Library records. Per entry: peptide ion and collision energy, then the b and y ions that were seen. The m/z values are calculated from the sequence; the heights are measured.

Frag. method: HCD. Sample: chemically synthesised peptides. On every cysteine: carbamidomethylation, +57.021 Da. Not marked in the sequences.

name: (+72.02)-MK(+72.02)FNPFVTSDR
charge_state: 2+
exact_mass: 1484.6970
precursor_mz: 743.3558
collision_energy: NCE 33
masses: [821.415, 1082.526, 404.185, 935.458, 478.226, 175.119, 577.294, 724.362, 204.069, 377.178, 1282.643, 551.253, 290.146, 411.211, 665.296, 762.349]
heights: [100, 71, 64, 57, 34, 26, 12, 10, 9, 9, 5, 5, 4, 4, 1, 1]
ion: ["y7", "y9", "b2", "y8", "y4", "y1", "y5", "y6", "b1", "y3", "y10", "b3", "y2", "y7++", "b4", "b5"]

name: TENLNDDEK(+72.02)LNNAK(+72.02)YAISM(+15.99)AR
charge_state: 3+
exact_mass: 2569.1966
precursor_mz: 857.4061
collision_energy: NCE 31
masses: [827.408, 664.345, 480.223, 593.308, 1027.524, 231.098, 345.140, 175.119, 458.225, 1543.687, 1131.480, 1098.561, 393.191, 246.156, 572.267, 1212.604, 802.321, 736.829, 1326.647, 414.208, 931.364, 514.266, 1439.731, 1244.564, 1358.607, 297.157, 687.294, 884.949, 663.827, 566.244, 772.347, 679.807, 1472.650, 720.369, 1998.944, 942.462]
heights: [100, 88, 60, 47, 47, 36, 30, 17, 14, 12, 12, 11, 10, 10, 8, 8, 7, 6, 6, 4, 4, 4, 4, 3, 3, 3, 3, 2, 2, 2, 1, 1, 1, 1, 1, 1]
ion: ["y7", "y6", "y4", "y5", "y8", "b2", "b3", "y1", "b4", "b13", "b9", "y9", "y3", "y2", "b5", "y10", "b7", "b12++", "y11", "y7++", "b8", "y8++", "y12", "b10", "b11", "y5++", "b6", "y14++", "y11++", "b9++", "b13++", "b11++", "b12", "y12++", "y16", "y15++"]

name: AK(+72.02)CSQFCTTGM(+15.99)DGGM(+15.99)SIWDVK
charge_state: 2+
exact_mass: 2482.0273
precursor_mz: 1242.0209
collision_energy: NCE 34
masses: [272.160, 547.287, 246.181, 361.208, 147.113, 747.404, 1008.482, 660.372, 1327.566, 1123.509]
heights: [100, 81, 56, 39, 31, 31, 20, 15, 11, 9]
ion: ["b2", "y4", "y2", "y3", "y1", "y6", "y9", "y5", "y12", "y10"]

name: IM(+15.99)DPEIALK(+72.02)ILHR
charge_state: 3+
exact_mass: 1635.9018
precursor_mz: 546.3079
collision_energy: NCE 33
masses: [922.583, 738.462, 538.346, 851.546, 631.385, 312.178, 425.262, 175.119, 1035.667, 602.249, 376.154, 261.127, 786.370, 688.898, 715.333, 1164.710, 1261.763, 518.337, 369.735, 762.416, 426.277, 461.795, 899.454, 582.859, 269.677, 1099.570, 156.593]
heights: [100, 78, 76, 64, 64, 48, 47, 43, 34, 26, 22, 17, 17, 15, 15, 14, 13, 12, 12, 11, 10, 9, 8, 4, 3, 2, 1]
ion: ["y7", "y5", "y4", "y6", "y10++", "y2", "y3", "y1", "y8", "b5", "b3", "b2", "b7", "y11++", "b6", "y9", "y10", "y8++", "y5++", "y12++", "y6++", "y7++", "b8", "y9++", "y4++", "b9", "y2++"]

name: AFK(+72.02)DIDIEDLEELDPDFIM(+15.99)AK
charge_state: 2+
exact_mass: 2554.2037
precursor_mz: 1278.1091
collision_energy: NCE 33
masses: [837.417, 419.229, 534.256, 365.185, 625.338, 147.113, 762.367, 478.269, 952.444, 219.113, 218.150, 1323.614, 647.340]
heights: [100, 66, 60, 45, 31, 17, 15, 15, 15, 13, 12, 7, 7]
ion: ["y7", "b3", "b4", "y3", "y5", "y1", "b6", "y4", "y8", "b2", "y2", "y11", "b5"]

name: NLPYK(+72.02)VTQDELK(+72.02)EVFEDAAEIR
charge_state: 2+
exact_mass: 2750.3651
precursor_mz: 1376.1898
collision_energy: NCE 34
masses: [559.320, 950.458, 1178.569, 1964.945, 1378.685, 1049.526, 288.203, 674.347, 1735.839, 1620.812, 1491.769, 803.389, 175.119, 325.187, 688.366, 417.246, 787.435, 488.283, 228.134, 1863.897, 1262.626, 1260.611, 488.250, 888.483, 1131.568, 1032.510, 1373.695]
heights: [100, 94, 76, 65, 64, 57, 50, 45, 44, 37, 34, 33, 32, 26, 22, 20, 19, 19, 16, 15, 10, 7, 6, 5, 3, 2, 2]
ion: ["y5", "y8", "y10", "y16", "y11", "y9", "y2", "y6", "y14", "y13", "y12", "y7", "y1", "b3", "b5", "y3", "b6", "y4", "b2", "y15", "y20++", "b10", "b4", "b7", "b9", "y17++", "b11"]

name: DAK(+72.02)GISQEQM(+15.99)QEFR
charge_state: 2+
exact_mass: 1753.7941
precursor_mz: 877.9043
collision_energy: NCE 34
masses: [387.187, 1198.516, 444.209, 175.119, 1368.621, 322.187, 983.425, 854.383, 1111.484, 579.289, 1311.600, 451.230, 726.324, 557.293, 187.071, 901.426, 784.872]
heights: [100, 98, 71, 61, 47, 32, 29, 23, 20, 17, 14, 12, 10, 9, 7, 6, 5]
ion: ["b3", "y9", "b4", "y1", "y11", "y2", "y7", "y6", "y8", "y4", "y10", "y3", "y5", "b5", "b2", "b8", "y12++"]

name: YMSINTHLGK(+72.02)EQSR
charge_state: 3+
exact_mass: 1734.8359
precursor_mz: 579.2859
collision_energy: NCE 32
masses: [721.373, 776.390, 786.894, 889.474, 175.119, 513.770, 295.111, 564.294, 262.151, 1026.533, 390.210, 677.857, 621.315, 519.252, 382.143, 719.368, 1127.580, 609.270, 1241.623, 737.853, 495.227]
heights: [100, 72, 40, 40, 29, 23, 17, 14, 14, 12, 11, 10, 9, 7, 7, 6, 5, 5, 4, 1, 1]
ion: ["y12++", "y6", "y13++", "y7", "y1", "y8++", "b2", "y9++", "y2", "y8", "y3", "y11++", "y10++", "y4", "b3", "y5", "y9", "b5", "y10", "b12++", "b4"]